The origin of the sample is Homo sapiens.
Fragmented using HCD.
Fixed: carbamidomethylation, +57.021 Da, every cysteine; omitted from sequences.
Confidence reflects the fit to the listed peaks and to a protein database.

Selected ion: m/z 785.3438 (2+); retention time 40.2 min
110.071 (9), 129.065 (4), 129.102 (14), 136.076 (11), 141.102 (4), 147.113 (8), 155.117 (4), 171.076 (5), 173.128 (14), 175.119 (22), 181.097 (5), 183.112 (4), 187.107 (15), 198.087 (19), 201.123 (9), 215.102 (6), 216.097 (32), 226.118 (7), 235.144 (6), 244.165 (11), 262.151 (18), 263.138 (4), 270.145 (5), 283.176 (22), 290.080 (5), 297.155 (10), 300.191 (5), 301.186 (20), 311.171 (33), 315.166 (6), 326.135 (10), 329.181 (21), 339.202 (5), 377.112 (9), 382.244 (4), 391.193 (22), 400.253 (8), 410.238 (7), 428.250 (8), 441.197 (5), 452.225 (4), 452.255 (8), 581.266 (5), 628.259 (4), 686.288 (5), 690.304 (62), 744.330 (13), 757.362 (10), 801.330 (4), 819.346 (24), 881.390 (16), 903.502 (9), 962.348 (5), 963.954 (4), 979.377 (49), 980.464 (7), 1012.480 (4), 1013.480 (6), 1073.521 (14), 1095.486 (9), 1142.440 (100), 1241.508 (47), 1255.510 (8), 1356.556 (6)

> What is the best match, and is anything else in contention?
GASIVYCEPSDESR - 0.99

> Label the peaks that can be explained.
- 175.119: y_1
- 262.151: y_2
- 391.193: y_3
- 690.304: y_6
- 819.346: y_7
- 979.377: y_8
- 1142.440: y_9
- 1241.508: y_10
- 129.065: b_2
- 216.097: b_3
- 329.181: b_4
- 428.250: b_5
- 801.330: y_7-H2O
- 962.348: y_8-NH3
- 198.087: b_3-H2O
- 311.171: b_4-H2O
- 410.238: b_5-H2O
- 301.186: a_4
- 400.253: a_5
- 173.128: internal SI-CO
- 183.112: internal SI-H2O
- 201.123: internal SI
- 235.144: internal VY-CO
- 263.138: internal VY
- 290.080: internal CE
- 300.191: internal SIV
- 136.076: immonium Y

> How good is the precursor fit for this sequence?
Error -3.0 ppm vs. calculated m/z 785.3461.